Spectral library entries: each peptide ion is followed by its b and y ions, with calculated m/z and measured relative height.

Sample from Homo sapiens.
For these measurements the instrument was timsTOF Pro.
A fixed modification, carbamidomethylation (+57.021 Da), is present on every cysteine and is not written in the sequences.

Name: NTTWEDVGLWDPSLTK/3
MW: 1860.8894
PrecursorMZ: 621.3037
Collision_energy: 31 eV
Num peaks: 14
248.160 32 y2
361.245 57 y3
423.721 61 y7(2+)
448.277 43 y4
503.225 37 b4
545.329 100 y5
660.356 56 y6
747.294 51 b6
846.363 40 b7
846.436 86 y7
903.384 42 b8
959.520 51 y8
1016.541 33 y9
1202.548 34 b10

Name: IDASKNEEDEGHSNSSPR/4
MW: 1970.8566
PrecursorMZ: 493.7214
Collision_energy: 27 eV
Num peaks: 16
359.204 31 y3
392.688 38 y7(2+)
421.199 22 y8(2+)
446.236 28 y4
485.720 53 y9(2+)
543.234 31 y10(2+)
560.279 30 y5
607.755 20 y11(2+)
647.311 100 y6
672.277 27 y12(2+)
729.298 26 y13(2+)
758.368 7 b7
784.370 38 y7
793.346 27 y14(2+)
841.391 19 y8
970.434 17 y9

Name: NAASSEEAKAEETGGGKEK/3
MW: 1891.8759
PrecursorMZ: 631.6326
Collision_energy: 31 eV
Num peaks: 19
276.155 48 y2
338.685 75 y7(2+)
461.272 91 y4
518.293 88 y5
567.293 76 y11(2+)
575.315 54 y6
602.812 71 y12(2+)
667.333 84 y13(2+)
676.362 87 y7
688.302 81 b14(2+)
731.855 54 y14(2+)
775.371 85 y15(2+)
805.405 57 y8
818.887 100 y16(2+)
854.405 66 y17(2+)
889.924 25 y18(2+)
934.448 32 y9
1005.485 19 y10
1204.617 45 y12

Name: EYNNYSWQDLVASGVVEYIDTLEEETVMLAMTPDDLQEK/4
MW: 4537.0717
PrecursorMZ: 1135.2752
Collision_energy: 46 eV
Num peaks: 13
404.214 100 y3
517.298 67 y4
632.325 30 y5
684.262 63 b5
844.405 48 y7
945.452 84 y8
1076.493 14 y9
1147.530 65 y10
1200.459 11 b9
1260.614 38 y11
1412.612 79 b11
1483.649 59 b12
1591.771 45 y14

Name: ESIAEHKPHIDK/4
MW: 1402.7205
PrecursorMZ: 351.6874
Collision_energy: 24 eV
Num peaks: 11
131.574 8 y2(2+)
262.140 90 y2
305.171 9 y5(2+)
375.224 60 y3
398.203 84 b7(2+)
437.748 63 y7(2+)
512.283 76 y4
537.788 100 y9(2+)
609.336 43 y5
737.430 54 y6
874.489 56 y7

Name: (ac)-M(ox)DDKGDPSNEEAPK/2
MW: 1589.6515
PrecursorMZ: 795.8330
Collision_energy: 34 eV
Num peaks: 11
315.203 62 y3
444.245 29 y4
573.288 100 y5
720.250 42 b6
774.363 33 y7
871.416 5 y8
904.335 30 b8
986.443 37 y9
1018.378 11 b9
1043.464 52 y10
1347.500 51 b12

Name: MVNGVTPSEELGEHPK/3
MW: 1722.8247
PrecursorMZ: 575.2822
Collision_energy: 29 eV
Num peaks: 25
244.166 83 y2
345.159 55 b3
381.224 13 y3
402.181 54 b4
405.211 67 y7(2+)
501.249 37 b5
510.267 53 y4
513.249 40 y9(2+)
561.775 82 y10(2+)
567.289 53 y5
602.297 100 b6
612.299 80 y11(2+)
661.833 47 y12(2+)
680.373 29 y6
690.344 46 y13(2+)
699.349 5 b7
747.365 60 y14(2+)
796.899 16 y15(2+)
809.415 38 y7
915.424 11 b9
938.458 47 y8
1025.490 25 y9
1044.467 29 b10
1122.543 45 y10
1223.590 20 y11

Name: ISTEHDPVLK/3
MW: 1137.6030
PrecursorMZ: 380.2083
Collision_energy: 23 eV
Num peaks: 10
260.197 92 y2
354.706 84 y6(2+)
456.318 76 y4
469.751 100 y8(2+)
513.267 95 y9(2+)
571.345 56 y5
683.299 59 b6
708.404 59 y6
837.446 67 y7
879.421 8 b8

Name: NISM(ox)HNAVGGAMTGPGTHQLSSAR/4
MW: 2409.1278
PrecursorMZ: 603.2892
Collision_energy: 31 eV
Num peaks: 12
420.220 60 y4
442.208 87 b8(2+)
527.275 85 y10(2+)
555.786 100 y11(2+)
606.310 53 y12(2+)
661.363 64 y6
679.303 56 b14(2+)
707.349 84 y14(2+)
798.422 22 y7
899.469 44 y8
1053.544 7 y10
1110.565 53 y11

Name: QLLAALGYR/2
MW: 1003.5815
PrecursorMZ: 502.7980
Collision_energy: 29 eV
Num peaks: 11
242.150 27 b2
338.182 4 y2
355.234 8 b3
395.204 7 y3
426.271 3 b4
497.308 4 b5
610.392 2 b6
650.362 61 y6
667.414 2 b7
763.446 100 y7
876.530 3 y8

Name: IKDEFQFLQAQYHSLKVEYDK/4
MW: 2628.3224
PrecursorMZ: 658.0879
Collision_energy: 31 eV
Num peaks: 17
262.140 50 y2
381.195 100 b6(2+)
425.203 86 y3
454.729 37 b7(2+)
486.256 22 b4
511.271 74 b8(2+)
575.301 54 b9(2+)
633.324 34 b5
740.875 57 y12(2+)
761.383 36 b6
804.904 22 y13(2+)
861.446 50 y14(2+)
908.451 90 b7
934.981 49 y15(2+)
989.015 11 b16(2+)
1021.535 32 b8
1281.647 32 y10

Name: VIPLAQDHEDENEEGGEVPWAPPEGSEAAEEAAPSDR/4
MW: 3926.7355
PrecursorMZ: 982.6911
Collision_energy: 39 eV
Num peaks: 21
473.217 82 y9(2+)
474.231 100 y4
545.268 50 y5
616.305 68 y6
622.392 17 b6
737.419 24 b7
745.348 66 y7
806.858 56 y16(2+)
810.363 7 b14(2+)
842.376 60 y17(2+)
867.384 97 b16(2+)
874.390 54 y8
931.906 48 b17(2+)
945.427 25 y9
981.440 43 b18(2+)
983.943 68 y19(2+)
1016.464 6 y10
1145.507 32 y11
1232.539 25 y12
1361.633 17 b12
1612.708 13 y16